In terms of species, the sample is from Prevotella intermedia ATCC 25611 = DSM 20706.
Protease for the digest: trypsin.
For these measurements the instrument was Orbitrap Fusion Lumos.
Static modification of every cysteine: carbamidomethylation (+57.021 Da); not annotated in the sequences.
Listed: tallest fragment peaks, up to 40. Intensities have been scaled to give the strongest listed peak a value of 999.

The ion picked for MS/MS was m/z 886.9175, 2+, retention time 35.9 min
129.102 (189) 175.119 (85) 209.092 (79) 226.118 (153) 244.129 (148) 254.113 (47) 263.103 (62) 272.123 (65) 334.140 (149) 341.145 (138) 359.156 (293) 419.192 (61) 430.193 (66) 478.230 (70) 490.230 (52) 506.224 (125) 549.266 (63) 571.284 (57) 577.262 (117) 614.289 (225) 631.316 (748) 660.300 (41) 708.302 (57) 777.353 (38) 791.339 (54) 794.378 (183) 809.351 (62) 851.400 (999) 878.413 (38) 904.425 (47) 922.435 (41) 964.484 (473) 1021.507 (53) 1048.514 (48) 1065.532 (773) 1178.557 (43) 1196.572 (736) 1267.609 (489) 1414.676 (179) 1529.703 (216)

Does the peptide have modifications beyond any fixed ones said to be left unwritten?
No reportable modification.

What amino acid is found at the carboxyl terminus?
Arginine, symbol R.

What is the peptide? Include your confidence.
DKDFAMTIGYPGSTNR
Certainty: 99%
Close rivals: none found

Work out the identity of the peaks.
175.12: y1, 631.32: y6, 794.38: y7, 851.40: y8, 964.48: y9, 1065.53: y10, 1196.57: y11, 1267.61: y12, 1414.68: y13, 1529.70: y14, 244.13: b2, 359.16: b3, 506.22: b4, 577.26: b5, 708.30: b6, 809.35: b7, 922.44: b8, 490.23: b9++, 614.29: y6-NH3, 777.35: y7-NH3, 1048.51: y10-NH3, 1178.56: y11-H2O, 226.12: b2-H2O, 341.15: b3-H2O, 791.34: b7-H2O, 904.43: b8-H2O, 478.23: a4, 549.27: a5, 263.10: internal-DF, 334.14: internal-DFA

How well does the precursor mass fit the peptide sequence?
theoretical_mz=886.9172; error=+0.3 ppm.

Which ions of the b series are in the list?
b2, b3, b4, b5, b6, b7, b8 and b9.